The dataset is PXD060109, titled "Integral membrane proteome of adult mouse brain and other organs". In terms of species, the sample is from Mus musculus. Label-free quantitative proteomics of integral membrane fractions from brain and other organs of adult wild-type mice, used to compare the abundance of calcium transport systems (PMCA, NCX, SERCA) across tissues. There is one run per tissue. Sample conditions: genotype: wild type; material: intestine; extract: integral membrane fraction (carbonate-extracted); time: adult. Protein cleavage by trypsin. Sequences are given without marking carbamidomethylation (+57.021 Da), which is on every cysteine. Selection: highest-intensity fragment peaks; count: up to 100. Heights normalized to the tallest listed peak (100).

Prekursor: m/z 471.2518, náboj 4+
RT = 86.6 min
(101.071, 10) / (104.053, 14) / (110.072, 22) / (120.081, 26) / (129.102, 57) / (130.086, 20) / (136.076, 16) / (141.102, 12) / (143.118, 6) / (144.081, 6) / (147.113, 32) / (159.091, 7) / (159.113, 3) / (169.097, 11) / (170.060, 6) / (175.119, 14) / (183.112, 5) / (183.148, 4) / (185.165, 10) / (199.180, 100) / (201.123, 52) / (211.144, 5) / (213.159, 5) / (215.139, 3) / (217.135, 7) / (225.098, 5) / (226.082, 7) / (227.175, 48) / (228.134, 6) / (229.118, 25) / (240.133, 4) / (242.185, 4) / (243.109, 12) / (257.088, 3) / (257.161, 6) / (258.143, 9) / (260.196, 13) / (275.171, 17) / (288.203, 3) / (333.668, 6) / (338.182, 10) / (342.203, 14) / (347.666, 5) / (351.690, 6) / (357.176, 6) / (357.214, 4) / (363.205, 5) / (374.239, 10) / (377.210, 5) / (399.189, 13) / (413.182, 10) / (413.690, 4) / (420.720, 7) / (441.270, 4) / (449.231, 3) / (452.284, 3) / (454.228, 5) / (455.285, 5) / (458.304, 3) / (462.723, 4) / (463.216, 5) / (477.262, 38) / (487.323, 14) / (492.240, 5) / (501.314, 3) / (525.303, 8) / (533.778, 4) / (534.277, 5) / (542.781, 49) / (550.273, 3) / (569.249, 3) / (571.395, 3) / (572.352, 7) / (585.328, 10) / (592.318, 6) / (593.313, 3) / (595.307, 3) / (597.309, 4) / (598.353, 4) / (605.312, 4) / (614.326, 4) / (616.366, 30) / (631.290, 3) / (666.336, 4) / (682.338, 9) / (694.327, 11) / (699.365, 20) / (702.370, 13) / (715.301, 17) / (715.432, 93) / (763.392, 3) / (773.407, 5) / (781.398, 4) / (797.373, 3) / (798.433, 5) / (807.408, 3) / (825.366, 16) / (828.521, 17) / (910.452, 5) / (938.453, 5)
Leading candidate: DLKLDNVMLDRDGHIK
Estimated confidence: very high, 99%
Modified residues: none
Calculated monoisotopic mass: 1880.9778 Da
Mass error: +0.1 ppm
Explained intensity: 34%
Bonds covered: 10 of 15
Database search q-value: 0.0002
Protein's organism: Mus musculus
Order taken from the database: D1-L2, L4-D5, R11-H14
Matched peaks: y1 = 147.113 | y2 = 260.196 | y6++ = 363.205 | y7++ = 420.720 | y8++ = 477.262 | y9++ = 542.781 | y10++ = 592.318 | y13++ = 763.392 | b2 = 229.118 | b3 = 357.214 | b5 = 585.328 | b6 = 699.365 | b7 = 798.433 | y1-H2O = 129.102 | y1-NH3 = 130.086 | y2-H2O = 242.185 | y9-H2O++ = 533.778 | b4-H2O = 452.284 | b6-NH3 = 682.338 | a2 = 201.123 | immonium M = 104.053 | immonium H = 110.072 | y9-H2O++ 13C = 534.277